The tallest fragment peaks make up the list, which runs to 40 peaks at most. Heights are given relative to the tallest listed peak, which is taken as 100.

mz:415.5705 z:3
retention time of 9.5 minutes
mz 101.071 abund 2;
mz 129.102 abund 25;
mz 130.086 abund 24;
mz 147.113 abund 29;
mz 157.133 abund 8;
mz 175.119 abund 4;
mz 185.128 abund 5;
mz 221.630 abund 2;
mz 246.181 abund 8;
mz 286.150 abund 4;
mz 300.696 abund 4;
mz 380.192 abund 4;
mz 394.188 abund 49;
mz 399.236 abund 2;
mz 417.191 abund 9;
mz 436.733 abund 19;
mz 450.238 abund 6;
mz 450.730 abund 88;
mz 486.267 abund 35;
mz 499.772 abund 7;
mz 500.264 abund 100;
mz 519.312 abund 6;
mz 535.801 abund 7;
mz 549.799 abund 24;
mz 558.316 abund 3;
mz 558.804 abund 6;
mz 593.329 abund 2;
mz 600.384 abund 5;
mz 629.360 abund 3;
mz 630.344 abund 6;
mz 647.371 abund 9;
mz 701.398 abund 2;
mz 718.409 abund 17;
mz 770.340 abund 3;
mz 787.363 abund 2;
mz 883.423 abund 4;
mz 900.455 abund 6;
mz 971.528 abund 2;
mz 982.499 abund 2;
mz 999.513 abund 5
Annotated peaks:
500.264,b8^2+
450.730,b7^2+
394.188,b6^2+
147.113,y1
129.102,y1-H2O
549.799,b9^2+
130.086,y1-NH3
246.181,y2
535.801,y9-H2O^2+
900.455,b7
999.513,b8
286.150,b4^2+
883.423,b7-NH3
770.340,b6-NH3
971.528,a8
982.499,b8-NH3
787.363,b6
221.630,b3^2+
Peptide call: RREESELVVK
Posterior probability: 99%
Precursor mass error: +1.0 ppm
Intensity explained: 70%
Observed mass: 1243.690 Da

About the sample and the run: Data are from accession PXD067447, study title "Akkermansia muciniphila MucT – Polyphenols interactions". This one is from Akkermansia muciniphila ATCC BAA-835. Sample conditions: strain: MucT (ATCC BAA-835); material: cells; medium: basal medium; treatment: vehicle control; time: 21 h. Peptides were produced with trypsin as the protease. Instrument: Orbitrap Exploris 480 (fragmentation by HCD).